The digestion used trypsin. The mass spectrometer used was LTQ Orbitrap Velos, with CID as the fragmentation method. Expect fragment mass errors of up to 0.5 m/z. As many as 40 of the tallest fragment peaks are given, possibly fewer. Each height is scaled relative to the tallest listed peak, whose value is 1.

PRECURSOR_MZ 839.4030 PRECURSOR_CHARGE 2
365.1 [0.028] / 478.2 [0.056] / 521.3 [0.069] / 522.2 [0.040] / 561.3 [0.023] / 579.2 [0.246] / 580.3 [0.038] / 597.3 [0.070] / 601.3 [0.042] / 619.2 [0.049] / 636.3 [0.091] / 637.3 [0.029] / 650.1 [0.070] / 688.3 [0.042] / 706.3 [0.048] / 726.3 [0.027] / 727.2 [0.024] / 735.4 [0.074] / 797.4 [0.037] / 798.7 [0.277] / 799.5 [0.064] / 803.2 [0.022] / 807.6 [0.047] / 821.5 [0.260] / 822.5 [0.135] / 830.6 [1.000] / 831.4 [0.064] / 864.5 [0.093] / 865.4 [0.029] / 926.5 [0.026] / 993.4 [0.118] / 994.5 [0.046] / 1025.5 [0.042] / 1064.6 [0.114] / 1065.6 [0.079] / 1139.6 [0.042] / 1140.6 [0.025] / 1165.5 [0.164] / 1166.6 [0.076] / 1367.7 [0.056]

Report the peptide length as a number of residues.
It contains 15 residues.

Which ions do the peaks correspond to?
m/z 521.3: y4
m/z 597.3: b6-NH3
m/z 636.3: y5
m/z 637.3: y5 M+1
m/z 735.4: y6
m/z 797.4: b8-NH3
m/z 830.6: parent-H2O²⁺
m/z 864.5: y7
m/z 865.4: y7 M+1
m/z 926.5: b9-NH3
m/z 993.4: y8
m/z 994.5: y8 M+1
m/z 1025.5: b10-NH3
m/z 1064.6: y9
m/z 1065.6: y9 M+1
m/z 1139.6: b11-H2O
m/z 1165.5: y10
m/z 1166.6: y10 M+1
m/z 1367.7: b13-NH3

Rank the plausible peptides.
QPSSLTAEEVDNIM(ox)K
Reliability: firm, 99%
Alternative assignments: none found

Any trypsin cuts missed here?
It has none.